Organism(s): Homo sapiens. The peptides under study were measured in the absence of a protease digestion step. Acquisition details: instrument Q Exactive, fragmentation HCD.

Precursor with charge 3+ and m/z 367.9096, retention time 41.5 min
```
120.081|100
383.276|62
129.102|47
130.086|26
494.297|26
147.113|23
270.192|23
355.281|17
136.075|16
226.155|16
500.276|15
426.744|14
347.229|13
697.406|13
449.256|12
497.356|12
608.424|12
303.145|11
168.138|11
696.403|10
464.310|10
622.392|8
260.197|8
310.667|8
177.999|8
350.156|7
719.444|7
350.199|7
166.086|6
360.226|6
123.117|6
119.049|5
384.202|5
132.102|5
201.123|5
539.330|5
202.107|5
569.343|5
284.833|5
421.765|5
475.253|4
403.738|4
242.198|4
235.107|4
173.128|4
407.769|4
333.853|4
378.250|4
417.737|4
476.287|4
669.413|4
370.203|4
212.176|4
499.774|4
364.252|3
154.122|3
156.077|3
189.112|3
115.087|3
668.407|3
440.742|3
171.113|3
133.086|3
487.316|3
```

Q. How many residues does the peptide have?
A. 9 residues long.

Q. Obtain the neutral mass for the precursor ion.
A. The m/z less the proton mass (1.00728), all multiplied by 3, is 1100.707 Da.

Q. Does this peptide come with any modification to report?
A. Nope.

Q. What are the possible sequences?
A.
1. RLLPKFSLK	very high

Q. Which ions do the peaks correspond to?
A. [(120.081, "imm(F)"), (383.276, "b(3)+"), (129.102, "y(1)-H2O+"), (130.086, "y(1)-NH3+"), (494.297, "y(4)+"), (147.113, "y(1)+"), (270.192, "b(2)+"), (355.281, "a(3)+"), (226.155, "PK internal"), (347.229, "y(3)+"), (608.424, "b(5)+"), (622.392, "y(5)+"), (260.197, "y(2)+"), (719.444, "y(6)+"), (360.226, "y(6)++"), (201.123, "SL internal"), (421.765, "b(7)++"), (242.198, "a(2)+"), (235.107, "FS internal"), (173.128, "SL-CO internal"), (378.250, "b(6)++"), (476.287, "y(4)-H2O+")]